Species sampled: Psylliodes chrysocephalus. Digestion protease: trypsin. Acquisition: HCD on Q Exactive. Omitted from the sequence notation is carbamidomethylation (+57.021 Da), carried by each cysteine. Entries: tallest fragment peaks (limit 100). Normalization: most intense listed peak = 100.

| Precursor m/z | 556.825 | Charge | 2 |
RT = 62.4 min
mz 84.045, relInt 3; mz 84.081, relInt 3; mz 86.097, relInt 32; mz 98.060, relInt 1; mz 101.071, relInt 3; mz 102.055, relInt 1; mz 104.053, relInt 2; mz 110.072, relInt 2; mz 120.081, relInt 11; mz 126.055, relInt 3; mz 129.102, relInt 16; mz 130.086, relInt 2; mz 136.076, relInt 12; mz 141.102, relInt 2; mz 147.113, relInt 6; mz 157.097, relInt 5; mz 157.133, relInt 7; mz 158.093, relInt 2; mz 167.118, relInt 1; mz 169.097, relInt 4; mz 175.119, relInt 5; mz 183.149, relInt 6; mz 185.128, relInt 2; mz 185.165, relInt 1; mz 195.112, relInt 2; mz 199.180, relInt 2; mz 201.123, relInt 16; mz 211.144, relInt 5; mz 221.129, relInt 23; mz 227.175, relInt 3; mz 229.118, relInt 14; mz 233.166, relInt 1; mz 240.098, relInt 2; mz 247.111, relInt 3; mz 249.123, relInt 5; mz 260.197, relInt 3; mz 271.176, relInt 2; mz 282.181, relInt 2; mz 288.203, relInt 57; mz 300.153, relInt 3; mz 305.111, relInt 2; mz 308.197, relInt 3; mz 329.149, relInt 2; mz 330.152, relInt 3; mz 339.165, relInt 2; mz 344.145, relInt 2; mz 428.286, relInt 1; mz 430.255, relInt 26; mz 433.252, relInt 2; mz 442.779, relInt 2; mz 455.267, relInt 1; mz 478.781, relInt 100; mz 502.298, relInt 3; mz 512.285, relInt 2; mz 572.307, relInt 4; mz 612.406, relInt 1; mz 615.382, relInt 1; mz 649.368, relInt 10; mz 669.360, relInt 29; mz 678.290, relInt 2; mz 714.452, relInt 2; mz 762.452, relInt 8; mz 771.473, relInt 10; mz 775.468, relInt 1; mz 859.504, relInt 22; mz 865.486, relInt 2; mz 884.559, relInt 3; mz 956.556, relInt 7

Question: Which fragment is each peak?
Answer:
175.119,y1
288.203,y2
502.298,y4
649.368,y5
762.452,y6
859.504,y7
430.255,y7++
956.556,y8
478.781,y8++
157.097,b2
158.093,y1-NH3
271.176,y2-NH3
129.102,a2
167.118,internal PP-CO
183.149,internal PL-CO
195.112,internal PP
201.123,internal DL-CO
211.144,internal PL
229.118,internal DL
308.197,internal PPL
455.267,internal PPLF
572.307,internal PLFVD
669.360,internal PPLFVD
86.097,immonium L/I
120.081,immonium F

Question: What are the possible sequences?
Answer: GVPPLFVDLR 0.99

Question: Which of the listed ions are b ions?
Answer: b2.

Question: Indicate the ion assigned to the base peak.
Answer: Peak at m/z 478.781, assigned y8++: the last 8 residues (PPLFVDLR), charge 2+.